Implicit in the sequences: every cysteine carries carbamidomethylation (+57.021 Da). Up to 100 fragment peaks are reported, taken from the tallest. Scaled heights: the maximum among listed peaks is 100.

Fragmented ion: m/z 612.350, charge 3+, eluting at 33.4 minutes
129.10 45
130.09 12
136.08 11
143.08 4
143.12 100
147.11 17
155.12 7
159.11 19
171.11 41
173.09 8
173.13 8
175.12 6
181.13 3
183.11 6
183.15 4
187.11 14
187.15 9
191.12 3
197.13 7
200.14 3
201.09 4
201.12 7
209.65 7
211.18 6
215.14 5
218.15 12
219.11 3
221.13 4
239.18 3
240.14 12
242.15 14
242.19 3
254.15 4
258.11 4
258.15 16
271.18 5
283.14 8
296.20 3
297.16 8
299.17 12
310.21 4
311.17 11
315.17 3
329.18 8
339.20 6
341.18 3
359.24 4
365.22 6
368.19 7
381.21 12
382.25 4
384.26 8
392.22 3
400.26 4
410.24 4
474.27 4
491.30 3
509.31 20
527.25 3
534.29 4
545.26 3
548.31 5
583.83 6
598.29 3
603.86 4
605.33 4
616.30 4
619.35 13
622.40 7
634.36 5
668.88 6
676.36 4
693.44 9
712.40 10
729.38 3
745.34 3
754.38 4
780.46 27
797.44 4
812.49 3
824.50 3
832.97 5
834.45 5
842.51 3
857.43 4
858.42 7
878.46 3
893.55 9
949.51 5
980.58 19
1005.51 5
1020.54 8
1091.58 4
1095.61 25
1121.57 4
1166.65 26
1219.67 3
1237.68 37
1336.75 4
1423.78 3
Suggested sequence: GIAGLSVAADSLSAIKYAK (99%)
Modified residues: none | Formula: C82H139N21O26 | Explained intensity: 68% | Backbone bonds with an ion: 17 of 18 | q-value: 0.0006 | Measured neutral mass: 1834.028 Da | Specificity: one end was not made by the enzyme
Ion assignments:
- y1-H2O, 129.10
- y1-NH3, 130.09
- immonium Y, 136.08
- internal AA, 143.08
- a2, 143.12
- y1, 147.11
- internal SV-CO, 159.11
- b2, 171.11
- internal SV, 187.11
- y2-H2O, 200.14
- y2-NH3, 201.12
- y2, 218.15
- internal GLS-H2O, 240.14
- b3, 242.15
- internal IK, 242.19
- internal AAD, 258.11
- internal GLS, 258.15
- a4, 271.18
- b4, 299.17
- internal AGLS, 329.18
- y3, 381.21
- internal SAIK, 400.26
- y4-H2O, 491.30
- y4, 509.31
- y10 2+, 548.31
- y11 2+, 583.83
- y12 2+, 619.35
- y5, 622.40
- y13 2+, 668.88
- y6, 693.44
- y14 2+, 712.40
- y7, 780.46
- y16 2+, 797.44
- y17 2+, 832.97
- y8, 893.55
- y9, 980.58
- y10, 1095.61
- y11, 1166.65
- y12-H2O, 1219.67
- y12, 1237.68
- y13, 1336.75
- y14, 1423.78

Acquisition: Proteins were proteolysed with trypsin. Fragment spectra were generated by HCD and measured on Q Exactive HF.